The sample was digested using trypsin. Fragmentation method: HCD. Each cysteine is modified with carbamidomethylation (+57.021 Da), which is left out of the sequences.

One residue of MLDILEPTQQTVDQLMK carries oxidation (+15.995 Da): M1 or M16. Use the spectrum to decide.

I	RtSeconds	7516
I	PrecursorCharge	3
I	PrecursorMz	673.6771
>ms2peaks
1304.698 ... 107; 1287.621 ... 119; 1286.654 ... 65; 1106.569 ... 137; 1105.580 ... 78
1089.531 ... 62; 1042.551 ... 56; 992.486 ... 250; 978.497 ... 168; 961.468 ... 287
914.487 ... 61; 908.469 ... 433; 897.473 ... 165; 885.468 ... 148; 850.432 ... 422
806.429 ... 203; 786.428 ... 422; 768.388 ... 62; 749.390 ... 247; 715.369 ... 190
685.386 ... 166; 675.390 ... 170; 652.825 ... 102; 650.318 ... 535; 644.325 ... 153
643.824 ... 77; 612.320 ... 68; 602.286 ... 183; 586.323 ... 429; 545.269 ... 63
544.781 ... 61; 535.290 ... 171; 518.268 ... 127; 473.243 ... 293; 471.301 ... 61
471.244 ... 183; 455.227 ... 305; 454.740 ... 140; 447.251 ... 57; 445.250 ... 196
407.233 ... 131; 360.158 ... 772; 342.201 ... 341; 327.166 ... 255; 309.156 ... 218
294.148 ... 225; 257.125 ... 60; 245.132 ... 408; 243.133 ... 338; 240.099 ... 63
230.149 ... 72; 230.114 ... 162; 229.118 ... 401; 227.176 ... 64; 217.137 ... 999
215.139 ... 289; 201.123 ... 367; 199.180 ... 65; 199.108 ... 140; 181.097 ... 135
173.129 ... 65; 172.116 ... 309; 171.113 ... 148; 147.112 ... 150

The modification sits at M16, so the peptide is MLDILEPTQQTVDQLM[Oxidation]K. When tested against b3 at 360.158, b5 at 586.323 and y5 at 650.318, the placement at M16 holds and the placement at M1 does not.

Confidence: confident
Labelled peaks: 147.112 -> y1; 294.148 -> y2; 407.233 -> y3; 535.290 -> y4; 650.318 -> y5; 749.390 -> y6; 850.432 -> y7; 978.497 -> y8; 652.825 -> y11 2+; 245.132 -> b2; 360.158 -> b3; 473.243 -> b4; 586.323 -> b5; 715.369 -> b6; 230.149 -> y2-CH4SO; 518.268 -> y4-NH3; 685.386 -> y6-CH4SO; 961.468 -> y8-NH3; 1042.551 -> y9-CH4SO; 1089.531 -> y9-NH3; 544.781 -> y9-H2O 2+; 545.269 -> y9-NH3 2+; 1286.654 -> y11-H2O; 1287.621 -> y11-NH3; 643.824 -> y11-H2O 2+; 644.325 -> y11-NH3 2+; 455.227 -> b4-H2O; 217.137 -> a2; 445.250 -> a4; 171.113 -> PT-CO internal; 173.129 -> TV-CO internal; 181.097 -> PT-H2O internal; 199.108 -> PT internal; 199.180 -> IL-CO internal; 201.123 -> TV internal; 215.139 -> LE-CO internal; 227.176 -> IL internal; 229.118 -> LD internal; 230.114 -> TQ internal; 243.133 -> LE internal; 257.125 -> QQ internal; 309.156 -> PTQ-H2O internal; 327.166 -> PTQ internal; 342.201 -> LDI internal; 471.244 -> DILE internal